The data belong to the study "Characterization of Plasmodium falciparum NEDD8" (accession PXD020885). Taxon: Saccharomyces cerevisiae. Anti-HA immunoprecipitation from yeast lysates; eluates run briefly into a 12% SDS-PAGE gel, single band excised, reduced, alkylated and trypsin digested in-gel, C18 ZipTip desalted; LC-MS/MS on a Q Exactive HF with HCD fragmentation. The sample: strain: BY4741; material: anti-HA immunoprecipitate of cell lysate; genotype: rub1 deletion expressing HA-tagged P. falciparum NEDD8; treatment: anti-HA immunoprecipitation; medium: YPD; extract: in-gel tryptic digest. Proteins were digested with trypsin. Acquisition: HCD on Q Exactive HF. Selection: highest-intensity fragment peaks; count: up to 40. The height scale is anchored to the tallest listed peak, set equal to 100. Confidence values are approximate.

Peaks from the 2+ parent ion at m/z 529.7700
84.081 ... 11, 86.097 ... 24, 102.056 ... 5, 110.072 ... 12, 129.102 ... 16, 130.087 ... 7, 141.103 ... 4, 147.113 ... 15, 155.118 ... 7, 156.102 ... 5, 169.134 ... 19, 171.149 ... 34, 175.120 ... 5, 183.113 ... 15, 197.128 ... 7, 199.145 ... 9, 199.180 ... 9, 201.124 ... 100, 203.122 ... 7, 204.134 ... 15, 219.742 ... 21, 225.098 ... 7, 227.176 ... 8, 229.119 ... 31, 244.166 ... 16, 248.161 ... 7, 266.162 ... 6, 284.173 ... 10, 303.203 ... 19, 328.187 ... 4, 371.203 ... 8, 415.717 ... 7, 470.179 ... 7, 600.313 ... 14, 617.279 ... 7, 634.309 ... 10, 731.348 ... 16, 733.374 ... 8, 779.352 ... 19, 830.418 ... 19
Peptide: EVPVQEETK [99%]
Modified residues: none; Precursor error: -3.5 ppm; Share of listed intensity explained: 39%; Backbone bonds with an ion: 5 of 8; Protein: Eukaryotic initiation factor 4F subunit p150 (TIF4631, P39935); Protein positions: 324-332; Observed mass: 1057.525 Da; Order taken from the database: E1-V2, Q5-E7
Assigned peaks:
ion	m/z
a2	201.124
b2	229.119
y1-H2O	129.102
y1	147.113
Imm-K-NH3	84.081
y5	634.309
y6	733.374
y2	248.161
y5-NH3	617.279
y7++	415.717
y1-NH3	130.087
a1	102.056